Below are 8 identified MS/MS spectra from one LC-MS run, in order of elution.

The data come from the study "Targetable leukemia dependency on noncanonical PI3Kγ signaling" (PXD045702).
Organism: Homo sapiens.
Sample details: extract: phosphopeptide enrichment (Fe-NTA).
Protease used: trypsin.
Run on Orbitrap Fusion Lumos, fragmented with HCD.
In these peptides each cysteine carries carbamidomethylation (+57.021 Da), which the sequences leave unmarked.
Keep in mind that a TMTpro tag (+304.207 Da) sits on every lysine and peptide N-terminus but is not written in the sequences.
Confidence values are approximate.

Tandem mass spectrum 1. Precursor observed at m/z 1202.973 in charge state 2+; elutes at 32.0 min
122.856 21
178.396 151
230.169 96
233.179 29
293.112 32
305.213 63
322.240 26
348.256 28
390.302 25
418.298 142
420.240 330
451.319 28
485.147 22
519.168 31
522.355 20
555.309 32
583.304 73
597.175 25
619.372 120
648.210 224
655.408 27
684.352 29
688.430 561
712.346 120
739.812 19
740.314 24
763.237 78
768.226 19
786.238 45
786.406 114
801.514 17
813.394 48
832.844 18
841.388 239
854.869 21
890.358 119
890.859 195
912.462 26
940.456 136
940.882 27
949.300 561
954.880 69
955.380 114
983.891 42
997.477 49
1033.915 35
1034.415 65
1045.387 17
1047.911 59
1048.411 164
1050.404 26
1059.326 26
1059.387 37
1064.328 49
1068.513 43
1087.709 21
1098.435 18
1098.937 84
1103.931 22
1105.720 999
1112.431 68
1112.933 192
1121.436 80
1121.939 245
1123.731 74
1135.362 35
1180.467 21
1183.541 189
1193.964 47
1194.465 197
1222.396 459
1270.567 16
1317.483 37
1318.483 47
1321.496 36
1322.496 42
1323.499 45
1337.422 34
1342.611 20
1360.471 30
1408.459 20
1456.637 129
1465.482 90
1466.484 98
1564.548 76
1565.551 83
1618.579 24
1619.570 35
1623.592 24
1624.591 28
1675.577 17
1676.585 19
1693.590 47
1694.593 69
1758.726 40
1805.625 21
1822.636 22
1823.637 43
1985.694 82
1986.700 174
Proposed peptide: DYEEVGADSADGEDEGEEY, carrying a sodium ion in place of a proton (+21.982 Da) at an undetermined site, probability 90%
Peaks accounted for:
293.112: y2-H2O
305.213: whole tag
420.240: b1
519.168: y4
555.309: a2
583.304: b2
648.210: y5
684.352: a3
712.346: b3
763.237: y6
813.394: a4
841.388: b4
912.462: a5
940.456: b5
949.300: y8
997.477: b6
1064.328: y9
1068.513: b7
1135.362: y10
1183.541: b8
1193.964: prec-H2O^2+
1194.465: prec-NH3^2+
1222.396: y11
1270.567: b9
1337.422: y12
1408.459: y13
1456.637: b11
1465.482: y14
1466.484: y14 M+1
1564.548: y15
1565.551: y15 M+1
1675.577: y16-H2O
1676.585: y16-H2O M+1
1693.590: y16
1694.593: y16 M+1
1822.636: y17
1823.637: y17 M+1
1985.694: y18
1986.700: y18 M+1

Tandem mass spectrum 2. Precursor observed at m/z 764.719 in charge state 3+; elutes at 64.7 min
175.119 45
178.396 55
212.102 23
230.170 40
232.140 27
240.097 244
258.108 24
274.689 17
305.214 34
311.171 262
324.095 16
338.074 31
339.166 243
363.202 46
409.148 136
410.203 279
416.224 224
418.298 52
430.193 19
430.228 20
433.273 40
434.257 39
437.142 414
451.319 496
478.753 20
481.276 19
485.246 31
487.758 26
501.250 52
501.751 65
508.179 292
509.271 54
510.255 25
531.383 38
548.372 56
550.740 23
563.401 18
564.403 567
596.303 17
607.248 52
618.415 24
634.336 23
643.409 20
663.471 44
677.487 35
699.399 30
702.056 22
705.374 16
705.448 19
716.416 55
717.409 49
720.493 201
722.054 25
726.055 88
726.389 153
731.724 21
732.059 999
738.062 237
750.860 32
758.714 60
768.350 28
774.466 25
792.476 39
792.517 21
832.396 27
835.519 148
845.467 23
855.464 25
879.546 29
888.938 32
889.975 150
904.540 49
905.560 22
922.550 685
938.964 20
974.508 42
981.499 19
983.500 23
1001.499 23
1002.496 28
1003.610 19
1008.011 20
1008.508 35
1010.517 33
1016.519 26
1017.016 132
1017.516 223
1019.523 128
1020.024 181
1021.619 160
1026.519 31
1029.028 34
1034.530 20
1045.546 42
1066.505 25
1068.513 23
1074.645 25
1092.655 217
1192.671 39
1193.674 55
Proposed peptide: LLSSSLTADCSLRS[+79.9663]PSGR picked at isotope +1, probability 85%
Peaks accounted for:
175.119: y1
232.140: y2
305.214: whole tag
416.224: y4
418.298: b1
485.246: y5-H3PO4
501.250: y9-H3PO4^2+
501.751: y9-H3PO4^2+ M+1
531.383: b2
618.415: b3
705.448: b4
731.724: prec-H3PO4^3+
732.059: prec-H3PO4^3+ M+1
758.714: prec-NH3^3+
774.466: b5-H2O
792.476: b5
905.560: b6
1001.499: y9-H3PO4
1002.496: y9-H3PO4 M+1
1192.671: b9
1193.674: b9 M+1

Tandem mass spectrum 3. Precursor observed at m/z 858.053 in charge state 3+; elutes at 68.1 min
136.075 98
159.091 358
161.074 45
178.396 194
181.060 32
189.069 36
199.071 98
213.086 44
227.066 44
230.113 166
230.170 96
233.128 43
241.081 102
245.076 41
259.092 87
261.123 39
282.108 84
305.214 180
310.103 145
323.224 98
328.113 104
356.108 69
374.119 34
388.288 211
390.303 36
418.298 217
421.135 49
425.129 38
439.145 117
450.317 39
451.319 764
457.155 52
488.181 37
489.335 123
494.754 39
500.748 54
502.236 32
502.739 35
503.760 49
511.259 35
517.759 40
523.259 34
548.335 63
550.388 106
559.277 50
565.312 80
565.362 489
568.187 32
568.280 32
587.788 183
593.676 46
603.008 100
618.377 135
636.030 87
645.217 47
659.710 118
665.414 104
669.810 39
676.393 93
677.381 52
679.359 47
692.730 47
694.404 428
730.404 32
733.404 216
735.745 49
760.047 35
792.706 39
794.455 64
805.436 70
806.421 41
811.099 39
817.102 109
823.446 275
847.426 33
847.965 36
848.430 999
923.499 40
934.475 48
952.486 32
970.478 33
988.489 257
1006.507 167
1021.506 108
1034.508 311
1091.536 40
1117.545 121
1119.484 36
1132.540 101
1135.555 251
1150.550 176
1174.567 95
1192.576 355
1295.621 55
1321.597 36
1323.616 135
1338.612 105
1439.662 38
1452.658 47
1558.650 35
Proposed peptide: LAEDDWTGMES[+79.9663]EEENK picked at isotope +1, probability 99%
Peaks accounted for:
159.091: immonium W
161.074: internal-GM-CO
189.069: internal-GM
227.066: internal-ED-H2O
241.081: internal-EE-H2O
245.076: internal-ED
259.092: internal-EE
305.214: whole tag
390.303: a1
418.298: b1
451.319: y1
489.335: b2
511.259: y6-H3PO4^2+
548.335: y2-NH3
565.362: y2
618.377: b3
669.810: y9-H3PO4^2+
676.393: y3-H2O
677.381: y3-NH3
694.404: y3
733.404: b4
805.436: y4-H2O
806.421: y4-NH3
823.446: y4
848.430: b5
934.475: y5-H2O
952.486: y5
1006.507: a6
1021.506: y6-H3PO4
1034.508: b6
1117.545: b7-H2O
1119.484: y6
1135.555: b7
1150.550: y7-H3PO4
1174.567: b8-H2O
1192.576: b8
1295.621: a9
1323.616: b9
1338.612: y9-H3PO4
1439.662: y10-H3PO4
1452.658: b10

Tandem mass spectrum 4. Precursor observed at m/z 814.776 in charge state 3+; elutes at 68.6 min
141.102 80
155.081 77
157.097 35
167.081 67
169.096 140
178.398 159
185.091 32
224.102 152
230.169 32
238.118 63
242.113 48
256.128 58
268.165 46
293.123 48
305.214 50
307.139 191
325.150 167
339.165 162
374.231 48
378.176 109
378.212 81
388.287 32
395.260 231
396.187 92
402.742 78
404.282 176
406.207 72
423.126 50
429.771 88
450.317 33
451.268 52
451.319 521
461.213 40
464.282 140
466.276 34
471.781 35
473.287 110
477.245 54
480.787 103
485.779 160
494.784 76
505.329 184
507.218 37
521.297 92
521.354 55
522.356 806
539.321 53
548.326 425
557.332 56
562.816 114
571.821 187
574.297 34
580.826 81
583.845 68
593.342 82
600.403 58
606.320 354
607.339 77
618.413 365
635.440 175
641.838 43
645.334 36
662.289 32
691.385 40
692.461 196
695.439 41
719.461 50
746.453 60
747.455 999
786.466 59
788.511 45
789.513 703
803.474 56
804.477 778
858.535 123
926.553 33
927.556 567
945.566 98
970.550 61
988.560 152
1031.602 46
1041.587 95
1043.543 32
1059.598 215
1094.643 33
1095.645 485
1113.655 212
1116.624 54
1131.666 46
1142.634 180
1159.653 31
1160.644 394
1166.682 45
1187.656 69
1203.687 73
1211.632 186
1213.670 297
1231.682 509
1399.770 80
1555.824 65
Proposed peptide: VTLEGPSATAPASS[+79.9663]PGLAK, probability 98%
Peaks accounted for:
141.102: internal-AP-CO
155.081: internal-GP
157.097: internal-PS-CO
167.081: internal-PS-H2O
169.096: internal-AP
185.091: internal-PS
224.102: internal-GPS-H2O
238.118: internal-PSA-H2O
242.113: internal-GPS
256.128: internal-PSA
268.165: internal-PGL
305.214: whole tag
395.260: y5^2+
404.282: b1
423.126: internal-PASS[+79.9663]
429.771: y6-H3PO4^2+
451.319: y1
473.287: y7-H3PO4^2+
505.329: b2
522.356: y2
557.332: y9-H3PO4^2+
600.403: b3-H2O
606.320: y9^2+
618.413: b3
635.440: y3
641.838: y10^2+
692.461: y4
719.461: a4
747.455: b4
786.466: b5-H2O
789.513: y5
804.477: b5
858.535: y6-H3PO4
945.566: y7-H3PO4
970.550: b7-H2O
988.560: b7
1031.602: a8
1041.587: b8-H2O
1043.543: y7
1059.598: b8
1113.655: y9-H3PO4
1142.634: b9-H2O
1160.644: b9
1203.687: a10
1211.632: y9
1213.670: b10-H2O
1231.682: b10
1399.770: b12
1555.824: b14-H3PO4

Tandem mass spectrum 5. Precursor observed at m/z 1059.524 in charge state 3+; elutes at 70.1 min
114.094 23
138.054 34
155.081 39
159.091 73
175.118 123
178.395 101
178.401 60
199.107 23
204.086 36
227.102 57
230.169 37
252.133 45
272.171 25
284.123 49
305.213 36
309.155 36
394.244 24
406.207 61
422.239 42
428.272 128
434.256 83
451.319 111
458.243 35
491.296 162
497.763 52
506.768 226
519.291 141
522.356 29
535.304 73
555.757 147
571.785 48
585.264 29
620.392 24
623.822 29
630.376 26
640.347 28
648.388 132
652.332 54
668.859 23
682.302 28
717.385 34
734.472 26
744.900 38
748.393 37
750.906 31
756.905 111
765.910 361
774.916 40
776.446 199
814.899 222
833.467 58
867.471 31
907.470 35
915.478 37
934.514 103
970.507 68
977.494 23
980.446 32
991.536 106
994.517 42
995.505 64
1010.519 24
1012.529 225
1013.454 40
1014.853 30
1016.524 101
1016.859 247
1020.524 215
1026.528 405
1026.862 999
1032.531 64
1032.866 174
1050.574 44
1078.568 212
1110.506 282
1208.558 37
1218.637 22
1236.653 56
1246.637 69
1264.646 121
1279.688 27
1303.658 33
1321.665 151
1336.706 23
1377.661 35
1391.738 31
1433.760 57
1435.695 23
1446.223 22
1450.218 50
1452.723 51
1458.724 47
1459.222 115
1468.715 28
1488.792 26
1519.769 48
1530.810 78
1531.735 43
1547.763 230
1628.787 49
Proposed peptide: ETIQGTGSWGPEPPGPGIPPAYSS[+79.9663]PRR picked at isotope +1, probability 85%; or ETIQGTGSWGPEPPGPGIPPAYS[+79.9663]SPRR picked at isotope +1, probability 15%
Peaks accounted for for the first candidate:
155.081: internal-GP
159.091: immonium W
175.118: y1
199.107: internal-PE-CO
227.102: internal-PE
252.133: internal-PPG
284.123: internal-GPE
305.213: whole tag
309.155: internal-PGPG
406.207: internal-PPGPG
422.239: internal-PGPGI
428.272: y3
434.256: b1
458.243: y8-H3PO4^2+
506.768: y9-H3PO4^2+
519.291: internal-PPGPGI
535.304: b2
555.757: y9^2+
620.392: a3
630.376: b3-H2O
640.347: y12-H3PO4^2+
648.388: b3
668.859: y13-H3PO4^2+
682.302: y5
717.385: y14-H3PO4^2+
765.910: y15-H3PO4^2+
776.446: b4
814.899: y15^2+
833.467: b5
907.470: y18-H3PO4^2+
915.478: y8-H3PO4
934.514: b6
991.536: b7
1012.529: y9-H3PO4
1013.454: y8
1026.528: prec-H3PO4^3+
1026.862: prec-H3PO4^3+ M+1
1050.574: a8
1078.568: b8
1110.506: y9
1236.653: a9
1246.637: b9-H2O
1264.646: b9
1279.688: y12-H3PO4
1303.658: b10-H2O
1321.665: b10
1336.706: y13-H3PO4
1377.661: y12
1433.760: y14-H3PO4
1519.769: a12
1530.810: y15-H3PO4
1531.735: y14
1547.763: b12
1628.787: y15

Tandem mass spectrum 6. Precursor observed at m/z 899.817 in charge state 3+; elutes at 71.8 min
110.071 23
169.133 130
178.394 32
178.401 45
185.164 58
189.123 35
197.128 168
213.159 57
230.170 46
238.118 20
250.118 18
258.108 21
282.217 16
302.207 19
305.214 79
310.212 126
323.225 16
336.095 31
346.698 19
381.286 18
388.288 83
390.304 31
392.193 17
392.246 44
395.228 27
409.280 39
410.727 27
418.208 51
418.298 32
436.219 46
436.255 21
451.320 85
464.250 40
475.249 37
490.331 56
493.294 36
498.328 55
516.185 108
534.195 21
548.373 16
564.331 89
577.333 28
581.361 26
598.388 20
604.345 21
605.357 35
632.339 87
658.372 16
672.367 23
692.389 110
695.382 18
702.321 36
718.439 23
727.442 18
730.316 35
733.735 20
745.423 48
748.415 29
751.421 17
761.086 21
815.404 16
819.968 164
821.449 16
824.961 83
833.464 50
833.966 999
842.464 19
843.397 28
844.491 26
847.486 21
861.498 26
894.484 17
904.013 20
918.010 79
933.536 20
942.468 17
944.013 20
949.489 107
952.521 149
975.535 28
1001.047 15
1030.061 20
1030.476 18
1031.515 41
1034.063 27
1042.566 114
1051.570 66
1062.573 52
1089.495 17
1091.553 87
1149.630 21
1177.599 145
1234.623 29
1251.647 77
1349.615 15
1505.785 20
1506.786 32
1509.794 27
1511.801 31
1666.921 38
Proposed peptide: STAQQELDGKPAS[+79.9663]PTPVIVA, probability 98%
Peaks accounted for:
169.133: internal-PV-CO
185.164: internal-VI-CO
189.123: y2
197.128: internal-PV
213.159: internal-VI
258.108: internal-QE
302.207: y3
305.214: whole tag
310.212: internal-PVI
336.095: internal-PAS[+79.9663]
392.246: b1
395.228: internal-PTPV
409.280: internal-PVIV
490.331: internal-GK
493.294: b2
498.328: y5
534.195: internal-PAS[+79.9663]PT
564.331: b3
581.361: y6-H2O
605.357: internal-DGK
692.389: b4
718.439: internal-LDGK
824.961: b10-H2O^2+
833.966: b10^2+
918.010: b12^2+
933.536: y10-H3PO4
949.489: b6
952.521: b13-H3PO4^2+
1001.047: b14-H3PO4^2+
1031.515: y10
1051.570: b15-H3PO4^2+
1062.573: b7
1091.553: b15-H2O^2+
1149.630: b17-H3PO4^2+
1177.599: b8
1234.623: b9
1666.921: b10

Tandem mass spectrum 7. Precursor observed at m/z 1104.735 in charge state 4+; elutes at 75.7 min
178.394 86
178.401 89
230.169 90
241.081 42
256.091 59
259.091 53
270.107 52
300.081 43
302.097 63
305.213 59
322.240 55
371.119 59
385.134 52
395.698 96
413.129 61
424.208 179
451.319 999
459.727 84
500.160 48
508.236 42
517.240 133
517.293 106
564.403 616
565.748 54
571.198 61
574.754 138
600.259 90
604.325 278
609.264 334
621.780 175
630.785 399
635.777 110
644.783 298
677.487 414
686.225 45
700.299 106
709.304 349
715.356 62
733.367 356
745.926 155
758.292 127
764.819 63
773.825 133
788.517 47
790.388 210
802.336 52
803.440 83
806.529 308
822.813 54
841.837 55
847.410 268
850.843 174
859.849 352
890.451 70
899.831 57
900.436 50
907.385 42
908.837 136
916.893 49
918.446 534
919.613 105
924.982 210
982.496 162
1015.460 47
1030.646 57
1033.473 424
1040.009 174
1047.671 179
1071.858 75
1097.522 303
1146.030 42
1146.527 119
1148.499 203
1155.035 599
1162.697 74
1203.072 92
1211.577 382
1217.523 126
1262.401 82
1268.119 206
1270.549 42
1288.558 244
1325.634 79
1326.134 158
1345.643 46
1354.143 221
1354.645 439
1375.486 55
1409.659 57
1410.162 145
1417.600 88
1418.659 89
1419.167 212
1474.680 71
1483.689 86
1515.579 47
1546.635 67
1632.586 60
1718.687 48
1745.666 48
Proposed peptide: M[+15.9949]ES[+79.9663]EGGADDSAEEGDLLDDDDNEDRGDDQLELIK picked at isotope +1, probability 90%; or M[+15.9949]ESEGGADDS[+79.9663]AEEGDLLDDDDNEDRGDDQLELIK picked at isotope +1, probability 10%
Peaks accounted for for the first candidate:
302.097: internal-ADD
305.213: whole tag
451.319: y1
517.293: b2-CH4SO
564.403: y2
677.487: y3
745.926: y10^2+
788.517: y4-H2O
803.440: y11^2+
806.529: y4
919.613: y5
924.982: y13^2+
982.496: y14^2+
1030.646: y6-NH3
1040.009: y15^2+
1047.671: y6
1097.522: y16^2+
1146.030: y17-H2O^2+
1146.527: y17-NH3^2+
1155.035: y17^2+
1162.697: y7
1203.072: y18-NH3^2+
1211.577: y18^2+
1268.119: y19^2+
1325.634: y20^2+
1326.134: y20^2+ M+1
1354.143: y21^2+
1354.645: y21^2+ M+1
1409.659: y22-H2O^2+
1410.162: y22-NH3^2+
1418.659: y22^2+
1419.167: y22^2+ M+1
1474.680: y23-NH3^2+
1515.579: b12-CH4SO

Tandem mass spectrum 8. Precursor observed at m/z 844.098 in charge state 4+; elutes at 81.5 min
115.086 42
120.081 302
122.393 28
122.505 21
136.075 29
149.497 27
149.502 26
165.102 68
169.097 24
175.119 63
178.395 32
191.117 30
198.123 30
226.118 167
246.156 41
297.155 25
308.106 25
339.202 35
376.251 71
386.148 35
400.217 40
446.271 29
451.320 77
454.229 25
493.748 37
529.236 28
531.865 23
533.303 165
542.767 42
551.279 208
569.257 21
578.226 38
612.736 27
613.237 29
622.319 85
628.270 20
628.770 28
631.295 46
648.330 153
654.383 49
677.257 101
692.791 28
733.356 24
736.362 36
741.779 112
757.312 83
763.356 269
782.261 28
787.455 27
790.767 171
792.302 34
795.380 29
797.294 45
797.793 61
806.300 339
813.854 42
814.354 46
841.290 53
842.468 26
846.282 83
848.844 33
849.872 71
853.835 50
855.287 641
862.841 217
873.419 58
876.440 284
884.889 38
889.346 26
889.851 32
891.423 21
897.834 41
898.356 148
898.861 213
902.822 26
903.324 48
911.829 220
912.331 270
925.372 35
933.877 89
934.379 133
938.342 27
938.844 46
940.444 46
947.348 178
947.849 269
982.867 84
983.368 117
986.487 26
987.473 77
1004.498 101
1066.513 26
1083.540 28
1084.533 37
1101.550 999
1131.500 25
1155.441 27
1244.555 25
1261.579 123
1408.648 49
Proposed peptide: AMDNHS[+79.9663]DS[+79.9663]EEELAAFCPQLDDSTVAR picked at isotope +1, probability 99%
Peaks accounted for:
120.081: immonium F
175.119: y1
198.123: internal-PQ-CO
226.118: internal-PQ
246.156: y2
308.106: internal-FC
339.202: internal-PQL
376.251: b1
386.148: internal-CPQ
446.271: y4
454.229: internal-PQLD
493.748: y9-H2O^2+
529.236: b7-H3PO4^2+
533.303: y5
542.767: y10-NH3^2+
551.279: y10^2+
569.257: internal-PQLDD
578.226: b7^2+
612.736: b8-H3PO4^2+
613.237: b8-H3PO4^2+ M+1
622.319: b3
631.295: y11^2+
648.330: y6
677.257: b9-H3PO4^2+
736.362: b4
741.779: b10-H3PO4^2+
763.356: y7
782.261: b10-NH3^2+
790.767: b10^2+
806.300: b11-H3PO4^2+
846.282: b11-H2O^2+
855.287: b11^2+
862.841: b12-H3PO4^2+
873.419: b5
876.440: y8
898.356: b13-H3PO4^2+
898.861: b13-H3PO4^2+ M+1
902.822: b12-H2O^2+
903.324: b12-NH3^2+
911.829: b12^2+
912.331: b12^2+ M+1
933.877: b14-H3PO4^2+
934.379: b14-H3PO4^2+ M+1
938.342: b13-H2O^2+
938.844: b13-NH3^2+
947.348: b13^2+
947.849: b13^2+ M+1
982.867: b14^2+
983.368: b14^2+ M+1
986.487: y9-H2O
987.473: y9-NH3
1004.498: y9
1083.540: y10-H2O
1084.533: y10-NH3
1101.550: y10
1155.441: b7
1244.555: y11-NH3
1261.579: y11
1408.648: y12